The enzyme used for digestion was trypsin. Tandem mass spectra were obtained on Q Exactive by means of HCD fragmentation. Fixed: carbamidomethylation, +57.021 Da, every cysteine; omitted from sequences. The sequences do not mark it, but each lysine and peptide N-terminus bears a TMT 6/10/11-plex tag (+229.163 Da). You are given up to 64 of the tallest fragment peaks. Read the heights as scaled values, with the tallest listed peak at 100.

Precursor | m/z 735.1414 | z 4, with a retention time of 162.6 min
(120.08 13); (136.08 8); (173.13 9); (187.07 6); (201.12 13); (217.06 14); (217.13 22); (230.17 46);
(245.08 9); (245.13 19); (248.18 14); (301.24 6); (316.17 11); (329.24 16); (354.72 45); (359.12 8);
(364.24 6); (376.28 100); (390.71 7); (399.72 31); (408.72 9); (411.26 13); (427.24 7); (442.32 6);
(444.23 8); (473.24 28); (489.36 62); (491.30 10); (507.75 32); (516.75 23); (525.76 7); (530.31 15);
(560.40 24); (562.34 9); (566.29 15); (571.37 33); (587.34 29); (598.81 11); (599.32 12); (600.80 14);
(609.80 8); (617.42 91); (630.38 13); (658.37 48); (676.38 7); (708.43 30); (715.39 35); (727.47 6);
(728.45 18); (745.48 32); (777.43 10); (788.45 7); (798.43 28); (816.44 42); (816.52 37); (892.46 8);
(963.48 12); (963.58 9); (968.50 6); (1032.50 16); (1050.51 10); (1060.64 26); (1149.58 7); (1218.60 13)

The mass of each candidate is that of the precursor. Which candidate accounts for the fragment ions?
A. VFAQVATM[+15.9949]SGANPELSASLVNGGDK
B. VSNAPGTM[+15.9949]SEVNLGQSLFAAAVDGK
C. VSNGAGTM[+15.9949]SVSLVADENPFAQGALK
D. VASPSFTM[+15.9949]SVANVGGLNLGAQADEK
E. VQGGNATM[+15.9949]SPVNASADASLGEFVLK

The peptide is VSNGAGTM[+15.9949]SVSLVADENPFAQGALK (C).

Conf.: 0.99
Interpreted peaks:
Imm-F	120.08
internal SL-CO	173.13
internal AD	187.07
internal SL	201.12
internal PF-CO	217.13
cleaved tag	230.17
internal DE	245.08
internal PF	245.13
a1	301.24
internal PFA	316.17
b1	329.24
internal DEN	359.12
y1	376.28
internal PFAQ	444.23
y2	489.36
b3	530.31
y3	560.40
b4	587.34
y4	617.42
a5	630.38
b5	658.37
b6	715.39
y5-NH3	728.45
y5	745.48
a7	788.45
b7-H2O	798.43
b7	816.44
y6	816.52
b8	963.48
y7	963.58
b9-H2O	1032.50
b9	1050.51
y8	1060.64
b10	1149.58
b11-H2O	1218.60
Apparently also in the isolation window: VIEHIMEDLDTNADK [z=3] - b2 442.32, y2 491.30, y3 562.34, b3 571.37, y4 676.38, b4 708.43, y5 777.43, y6 892.46